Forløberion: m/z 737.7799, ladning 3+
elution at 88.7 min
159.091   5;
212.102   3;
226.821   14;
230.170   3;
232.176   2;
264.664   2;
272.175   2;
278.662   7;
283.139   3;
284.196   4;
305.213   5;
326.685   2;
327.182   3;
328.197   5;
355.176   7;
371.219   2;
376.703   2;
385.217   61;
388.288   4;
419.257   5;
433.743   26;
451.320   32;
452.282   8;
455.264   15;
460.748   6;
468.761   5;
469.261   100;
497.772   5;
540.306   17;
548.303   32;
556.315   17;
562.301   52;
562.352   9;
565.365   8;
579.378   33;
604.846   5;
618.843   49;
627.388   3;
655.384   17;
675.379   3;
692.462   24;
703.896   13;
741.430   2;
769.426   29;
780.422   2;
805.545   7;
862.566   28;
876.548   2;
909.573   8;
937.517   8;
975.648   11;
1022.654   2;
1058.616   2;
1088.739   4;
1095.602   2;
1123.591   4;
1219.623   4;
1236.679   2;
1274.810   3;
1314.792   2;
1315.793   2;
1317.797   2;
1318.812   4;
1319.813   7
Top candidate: (tmtpro)-NHVNPAWLIGLLQK(tmtpro) (99%)
Modified residues: a TMTpro tag on the N-terminus and a TMTpro tag on K14
Elemental formula: C91[13C]14H169N23[15N]4O24
Precursor error: -0.3 ppm
Backbone bonds with an ion: 13 of 13
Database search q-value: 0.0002
Observed mass: 2210.318 Da
Order taken from the database: none
Assigned peaks:
y(1): 451.320
y(2): 579.378
y(3): 692.462
y(4): 805.545
y(5): 862.566
y(6): 975.648
y(7): 1088.739
y(8): 1274.810
b(1): 419.257
b(2): 556.315
b(2)^2: 278.662
b(3): 655.384
b(3)^2: 328.197
b(4): 769.426
b(4)^2: 385.217
b(5)^2: 433.743
b(6): 937.517
b(6)^2: 469.261
b(7): 1123.591
b(7)^2: 562.301
b(8): 1236.679
b(8)^2: 618.843
b(9)^2: 675.379
b(10)^2: 703.896
y(2)-NH3: 562.352
b(4)-NH3^2: 376.703
b(6)-NH3^2: 460.748
a(3): 627.388
a(4): 741.430
a(7): 1095.602
internal NP: 212.102
internal NPA: 283.139
internal LIG: 284.196
internal PAW: 355.176
imm(W): 159.091
intact tag: 305.213

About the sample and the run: The proteins had been digested by trypsin. The mass spectrometer was Orbitrap Fusion Lumos.